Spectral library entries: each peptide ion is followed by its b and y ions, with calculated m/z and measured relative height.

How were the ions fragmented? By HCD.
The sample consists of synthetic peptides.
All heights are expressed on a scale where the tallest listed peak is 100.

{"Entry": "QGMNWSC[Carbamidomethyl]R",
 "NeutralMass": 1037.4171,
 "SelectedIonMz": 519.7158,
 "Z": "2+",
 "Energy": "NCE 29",
 "mzs": [175.1190,186.0873,317.1278,335.1496,361.6556,422.1816,427.1758,608.2609,722.3039,853.3444,910.3658],
 "intensities": [14,12,12,20,1,100,1,64,56,30,25],
 "ion": ["y1","b2","b3","y2","y5²⁺","y3","y6²⁺","y4","y5","y6","y7"]}

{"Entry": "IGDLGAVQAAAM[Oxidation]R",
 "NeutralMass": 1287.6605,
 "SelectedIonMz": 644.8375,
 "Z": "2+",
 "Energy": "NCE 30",
 "mzs": [171.1128,175.1190,286.1397,322.1544,381.7000,393.1915,399.2238,456.2453,464.2286,502.2713,527.2824,535.2657,626.3508,663.3243,754.4094,762.3927,833.4298,890.4512,1003.5353,1118.5623,1175.5837],
 "intensities": [11,4,100,6,1,13,6,9,19,4,18,34,6,70,3,58,28,89,9,6,11],
 "ion": ["b2","y1","b3","y2","y7²⁺","y3","b4","b5","y4","y10²⁺","b6","y5","b7","y6","b8","y7","y8","y9","y10","y11","y12"]}

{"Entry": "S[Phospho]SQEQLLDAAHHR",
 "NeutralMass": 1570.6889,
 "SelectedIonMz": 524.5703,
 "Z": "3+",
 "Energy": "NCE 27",
 "mzs": [175.1190,225.1220,260.6406,296.1591,312.1779,353.6726,410.2146,449.2368,466.7567,520.2739,530.7859,591.3110,595.3073,659.3365,702.8525,706.3380,819.4220,932.5061],
 "intensities": [10,8,5,25,10,9,17,19,23,8,18,11,100,13,9,25,12,7],
 "ion": ["y1","y3²⁺","y4²⁺","y5²⁺","y2","y6²⁺","y7²⁺","y3","y8²⁺","y4","y9²⁺","y5","y10²⁺","y11²⁺","y12²⁺","y6","y7","y8"]}

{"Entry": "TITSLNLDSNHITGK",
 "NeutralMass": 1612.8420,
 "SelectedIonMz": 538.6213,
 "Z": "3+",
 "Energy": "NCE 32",
 "mzs": [147.1128,204.1343,215.1390,278.1661,305.1819,316.1867,335.1876,378.7036,418.2660,436.2170,492.7591,549.7805,555.3250,598.7990,606.3226,630.3457,649.8386,669.3679,700.3624,705.8648,734.3755,756.3999,871.4268,984.5109,1098.5538,1196.5906,1211.6378,1298.6699],
 "intensities": [22,39,96,2,69,9,2,6,24,6,13,38,16,2,42,2,30,15,67,2,2,39,100,49,60,6,10,3],
 "ion": ["y1","y2","b2","y5²⁺","y3","b3","y6²⁺","y7²⁺","y4","y8²⁺","y9²⁺","y10²⁺","y5","b11²⁺","y11²⁺","b6","y12²⁺","y6","y13²⁺","b13²⁺","b14²⁺","y7","y8","y9","y10","b11","y11","y12"]}

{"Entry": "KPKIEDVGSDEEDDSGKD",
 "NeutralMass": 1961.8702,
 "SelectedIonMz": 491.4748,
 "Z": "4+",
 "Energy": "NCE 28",
 "mzs": [134.0448,203.6003,226.1550,261.1137,262.1397,318.6272,319.1612,356.2054,383.1485,405.7396,406.1932,434.2504,477.7664,521.2202,535.2798,596.3766,599.8011,636.2471,664.3224,711.4036,721.8359,765.2897,779.3494,810.4720,867.4935,954.5255,1069.5524],
 "intensities": [12,1,4,3,10,5,23,2,2,9,43,9,10,38,100,2,56,63,14,6,6,14,3,9,3,3,5],
 "ion": ["y1","y4²⁺","b2","y5²⁺","y2","y6²⁺","y3","b6²⁺","y7²⁺","b7²⁺","y4","b8²⁺","b9²⁺","y5","b10²⁺","b5","b11²⁺","y6","b12²⁺","b6","b13²⁺","y7","b14²⁺","b7","b8","b9","b10"]}

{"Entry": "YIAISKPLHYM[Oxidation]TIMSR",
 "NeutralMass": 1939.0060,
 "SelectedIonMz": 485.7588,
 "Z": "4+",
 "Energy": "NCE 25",
 "mzs": [262.1510,277.1547,348.1918,393.1915,422.2108,459.2146,493.9197,506.2755,527.7441,531.6144,555.2935,592.9882,607.3232,632.8125,696.8600,717.8762,740.3760,754.3586,796.9180,832.4366,917.4219],
 "intensities": [2,11,3,14,3,3,6,3,3,8,100,28,4,23,3,2,26,2,5,1,2],
 "ion": ["y2","b2","b3","y3","y10³⁺","y7²⁺","y12³⁺","y4","y8²⁺","y13³⁺","y14³⁺","y15³⁺","y5","y10²⁺","y11²⁺","b12²⁺","y12²⁺","y6","y13²⁺","y14²⁺","y7"]}